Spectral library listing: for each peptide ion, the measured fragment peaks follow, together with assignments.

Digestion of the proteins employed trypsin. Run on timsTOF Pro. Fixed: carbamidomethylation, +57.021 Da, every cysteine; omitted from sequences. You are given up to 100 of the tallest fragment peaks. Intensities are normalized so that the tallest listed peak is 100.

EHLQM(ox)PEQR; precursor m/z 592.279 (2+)
208.0740,2 249.0950,17 [b2-18] 250.0920,1 267.1060,7 [b2] 289.1900,2 315.2010,3 327.1830,2 362.1810,5 [b3-18] 368.0570,2 379.2070,2 [int. HLQ]
379.7080,2 380.1930,14 [b3] 386.1650,2 406.1890,3 416.1940,2 427.2390,1 432.2130,3 [y3] 448.6880,4 452.2150,2 459.2450,3
463.2390,2 470.2330,2 471.1840,3 478.2510,2 479.6090,2 488.7300,2 490.2380,9 [b4-18] 494.2190,4 495.7580,3 497.2000,2
499.7110,5 508.2460,4 [b4] 511.2300,2 523.7200,3 529.2700,36 [y4] 544.2110,4 551.2730,9 560.7860,8 571.4170,3 606.3300,3
612.3070,11 [y5-64] 615.2740,3 618.2970,2 632.2730,2 637.2730,5 [b5-18] 641.2790,2 655.2940,11 [b5] 658.2780,2 660.2390,3 668.1890,2
676.3050,18 [y5] 678.3050,6 682.2880,2 687.2920,2 689.3490,2 705.2900,1 707.3780,1 711.4570,2 724.3360,4 740.3670,11 [y6-64]
742.2740,3 761.2710,2 787.3440,4 [y6-17] 795.3380,2 800.3810,2 804.3570,27 [y6] 806.3510,5 815.4460,2 818.3680,2 821.4080,2
832.3830,1 836.4250,4 839.3110,1 844.3160,2 853.4530,25 [y7-64] 865.4420,3 866.3570,3 882.3830,2 896.4010,5 902.4120,2
909.4290,1 911.3700,5 917.4470,27 [y7] 920.4540,3 921.5290,2 936.4270,2 937.4360,8 959.4750,1 984.5500,2 989.4700,2
1023.4800,4 1038.4650,3 1054.5040,19 [y8] 1069.5010,2 1119.5610,17 1147.5090,5 1149.4940,19 1165.5490,57 1183.5439,100 [parent] 1185.5750,18
Posterior probability: 0.99

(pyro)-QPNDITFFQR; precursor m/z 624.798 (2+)
230.0780,2 [int. ND] 261.1540,3 273.1160,2 297.1520,3 303.1720,3 [y2] 323.1320,6 [b3] 367.1810,2 389.1830,2 392.1520,11 399.2050,2
407.1880,2 416.1880,3 421.1260,4 [b4-17] 429.2190,2 437.1760,2 438.1580,48 [b4] 440.7730,3 450.2440,15 [y3] 474.2340,2 481.2470,2
488.2110,2 502.3120,2 503.2630,3 505.2440,2 506.2240,5 517.1600,3 523.2500,12 [a5] 531.2360,2 533.2280,3 [b5-18] 544.2890,3
551.2520,4 [b5] 560.2510,2 573.2550,3 577.2970,2 580.2140,2 583.8320,2 591.2370,2 595.3150,2 597.3120,35 [y4] 598.7620,3
602.3230,7 607.7660,2 620.3460,2 629.3030,2 631.2380,3 633.4030,2 634.2830,13 [b6-18] 642.3210,2 644.3670,3 647.2730,2
652.2900,11 [b6] 654.3120,8 656.3490,2 664.3200,4 666.3440,2 669.3700,3 670.2990,2 681.3160,5 690.3440,4 692.3390,2
698.3580,100 [y5] 705.4330,2 708.3360,2 710.3060,3 713.3330,2 715.4020,14 732.3920,2 744.4240,2 757.4510,2 781.3240,5
783.4020,2 784.4990,2 803.4410,3 811.4340,17 [y6] 816.4660,2 834.3890,2 843.4770,2 847.4500,3 868.3860,2 873.5360,3
878.4670,10 880.3660,2 880.5130,5 883.5330,2 894.3690,2 915.4310,2 926.4770,3 [y7] 928.4480,3 929.5580,3 931.4410,2
961.5750,2 973.5510,4 981.4600,3 1029.5649,2 1040.4510,2 1051.4720,4 1063.5610,3 1101.5360,2 1230.6580,8 1251.5861,10
Posterior probability: 0.99

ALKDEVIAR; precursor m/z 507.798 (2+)
245.0740,1 [int. DE] 246.1550,1 [y2] 344.1430,3 [int. DEV] 357.2070,1 359.2380,5 [y3] 428.2470,4 [b4] 444.2390,1 457.2290,1 [int. DEVI] 458.3050,10 [y4] 557.2930,3 [b5]
569.3380,2 [y5-18] 570.3350,3 577.2210,1 587.3470,28 [y5] 628.3620,1 [a6] 656.3590,2 [b6] 684.3620,3 [y6-18] 685.3500,2 [y6-17] 702.3730,100 [y6] 712.3560,2
769.4430,2 [b7] 791.3200,1 795.4050,1 812.4540,1 [y7-18] 813.4440,14 [y7-17] 830.4670,82 [y7] 840.4510,2 943.5510,16 [y8] 953.5360,2 996.5710,2
1014.5860,30 [parent]
Posterior probability: 0.99

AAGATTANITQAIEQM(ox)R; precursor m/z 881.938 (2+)
283.1400,2 322.1510,3 [y2] 325.1580,2 354.1750,2 [b5-18] 372.1800,2 [b5] 437.2120,3 450.2090,8 [y3] 455.2260,3 [b6-18] 473.2490,9 480.2290,2
483.2540,2 501.2600,4 506.2600,3 516.2720,2 [a7] 526.2630,7 [b7-18] 544.2690,6 [b7] 546.2680,2 554.2910,2 568.3060,2 579.2510,19 [y4]
581.2510,6 594.7810,1 597.3340,2 614.2930,1 621.2970,2 623.2620,3 627.7240,2 629.3260,2 641.2850,6 [b8-17] 658.3130,12 [b8]
667.3910,2 684.3320,2 692.3340,15 [y5] 699.3640,3 709.3520,2 711.3570,2 718.3430,1 736.3560,2 753.3800,3 [b9-18] 754.3650,6 [b9-17]
759.8050,1 761.8930,1 763.3740,20 [y6] 765.3640,7 768.3940,1 771.3960,20 [b9] 778.8290,1 802.3900,2 [y15-17(2+)] 811.4010,2 827.4360,5 [y7-64]
837.4220,3 [y16-18(2+)] 850.8820,3 855.4160,3 [b10-17] 856.4220,6 872.9350,1 [parent-18(2+)] 883.8840,2 885.5160,2 889.4410,3 891.4340,9 [y7] 893.4430,4
928.4780,10 [y8-64] 938.4680,2 961.4680,2 992.4740,40 [y8] 1000.4970,3 [b11] 1053.5150,2 [b12-18] 1054.5050,3 [b12-17] 1066.4139,3 1071.5310,6 [b12] 1072.5341,6 [b12 13C]
1105.5649,11 [y9] 1108.5720,2 1138.4840,3 1150.6030,2 1155.5970,3 [y10-64] 1162.4960,2 1167.6110,5 [b13-17] 1172.5430,2 1204.5260,4 1219.6040,13 [y10]
1222.6470,2 1226.6500,2 1290.6450,10 [y11] 1301.5959,2 1302.5990,2 1314.6760,3 1328.6949,2 1391.6890,2 [y12] 1393.7010,3 1405.6840,2
1425.6990,2 1492.7220,12 [y13] 1492.8040,3 1564.8000,2 1620.7910,11 [y15] 1683.8730,4 1727.8340,13 1743.8590,13 1745.8320,31 1762.8630,100 [parent]
Posterior probability: 0.99